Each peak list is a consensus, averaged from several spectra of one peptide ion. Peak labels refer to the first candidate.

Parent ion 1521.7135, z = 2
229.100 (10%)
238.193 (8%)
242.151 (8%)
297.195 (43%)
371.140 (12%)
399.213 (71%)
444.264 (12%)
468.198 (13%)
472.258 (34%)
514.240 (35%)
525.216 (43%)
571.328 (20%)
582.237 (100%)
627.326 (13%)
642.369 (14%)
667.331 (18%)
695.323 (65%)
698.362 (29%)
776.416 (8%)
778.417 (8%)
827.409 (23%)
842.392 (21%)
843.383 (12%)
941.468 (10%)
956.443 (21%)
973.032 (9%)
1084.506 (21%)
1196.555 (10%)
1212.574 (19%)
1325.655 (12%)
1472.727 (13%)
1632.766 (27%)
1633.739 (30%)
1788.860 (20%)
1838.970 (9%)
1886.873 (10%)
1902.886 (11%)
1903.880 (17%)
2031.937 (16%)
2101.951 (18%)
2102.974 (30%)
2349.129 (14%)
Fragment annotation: 399.21 = y3 | 514.24 = y4 | 627.33 = y5 | 698.36 = y6 | 827.41 = y7 | 956.44 = y8 | 1084.51 = y9 | 1212.57 = y10 | 1325.66 = y11 | 1472.73 = y12 | 1632.77 = y13 | 1788.86 = y15 | 1902.89 = y16 | 371.14 = b3 | 468.20 = b4 | 525.22 = b5 | 582.24 = b6 | 695.32 = b7 | 842.39 = b8 | 941.47 = b9 | 229.10 = a2 | 667.33 = a7 | 242.15 = internal LQ | 472.26 = internal PGGIF | 571.33 = internal PGGIFV | 843.38 = b8 M+1 | 1903.88 = y16 M+1
Proposed sequence: C[+39.9949]LNPGGIFVAQNGVC[+57.0215]FLQQEEAIDSHR
Confidence in the match: very high, 99%
Share of listed intensity explained: 74% | Bond coverage: 20 of 26 | Source protein: Polyamine aminopropyltransferase (speE, P09158)

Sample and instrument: In terms of species, the sample is from Escherichia coli. Fragmented by HCD.